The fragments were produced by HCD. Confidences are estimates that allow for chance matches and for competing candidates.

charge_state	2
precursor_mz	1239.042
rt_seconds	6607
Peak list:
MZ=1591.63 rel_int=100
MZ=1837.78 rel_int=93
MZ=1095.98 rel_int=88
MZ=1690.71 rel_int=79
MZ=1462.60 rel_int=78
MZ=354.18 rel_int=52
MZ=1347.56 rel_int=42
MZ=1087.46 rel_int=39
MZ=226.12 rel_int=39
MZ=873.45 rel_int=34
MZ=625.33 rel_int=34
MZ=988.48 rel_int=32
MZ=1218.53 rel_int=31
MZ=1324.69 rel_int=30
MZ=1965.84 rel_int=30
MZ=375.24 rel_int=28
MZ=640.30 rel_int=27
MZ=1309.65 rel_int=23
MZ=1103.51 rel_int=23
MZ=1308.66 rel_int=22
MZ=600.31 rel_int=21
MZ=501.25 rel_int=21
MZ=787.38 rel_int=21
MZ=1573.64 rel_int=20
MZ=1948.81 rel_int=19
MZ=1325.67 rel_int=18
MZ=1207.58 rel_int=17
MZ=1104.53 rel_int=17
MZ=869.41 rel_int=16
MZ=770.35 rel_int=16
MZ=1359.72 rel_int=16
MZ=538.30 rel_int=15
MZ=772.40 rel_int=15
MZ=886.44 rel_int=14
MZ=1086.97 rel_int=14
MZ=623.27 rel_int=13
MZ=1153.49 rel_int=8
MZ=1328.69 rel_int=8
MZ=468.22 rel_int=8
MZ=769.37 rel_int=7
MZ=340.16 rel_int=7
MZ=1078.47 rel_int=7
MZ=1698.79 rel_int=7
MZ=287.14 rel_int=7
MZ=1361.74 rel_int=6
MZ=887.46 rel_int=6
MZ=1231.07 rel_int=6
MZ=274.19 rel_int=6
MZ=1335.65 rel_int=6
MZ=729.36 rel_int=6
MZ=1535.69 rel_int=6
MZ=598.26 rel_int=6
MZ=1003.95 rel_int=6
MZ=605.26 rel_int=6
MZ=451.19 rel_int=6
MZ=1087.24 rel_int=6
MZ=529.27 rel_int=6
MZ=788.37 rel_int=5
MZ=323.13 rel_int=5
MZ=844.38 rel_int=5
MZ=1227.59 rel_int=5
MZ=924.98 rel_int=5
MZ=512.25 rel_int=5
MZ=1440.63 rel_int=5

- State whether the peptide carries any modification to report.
  No reportable modification.

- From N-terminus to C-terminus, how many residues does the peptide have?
  A total of 21 residues.

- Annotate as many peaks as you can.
  - 274.19: y2
- 375.24: y3
- 538.30: y4
- 625.33: y5
- 772.40: y6
- 873.45: y7
- 988.48: y8
- 1103.51: y9
- 1218.53: y10
- 1347.56: y11
- 1462.60: y12
- 1591.63: y13
- 1690.71: y14
- 1837.78: y15
- 1965.84: y16
- 1095.98: y18++
- 287.14: b3
- 512.25: b5
- 640.30: b6
- 787.38: b7
- 886.44: b8
- 1573.64: y13-H2O
- 1948.81: y16-NH3
- 1086.97: y18-H2O++
- 1087.46: y18-NH3++
- 769.37: b7-H2O
- 770.35: b7-NH3
- 869.41: b8-NH3
- 226.12: int(PQ)
- 340.16: int(NPQ)
- 354.18: int(PQQ)
- 468.22: int(NPQQ)
- 501.25: int(PQQF)
- 600.31: int(PQQFV)
- 729.36: int(PQQFVE)

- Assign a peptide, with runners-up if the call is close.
  1. TANPQQFVEDEDDDTFSYTVR (high)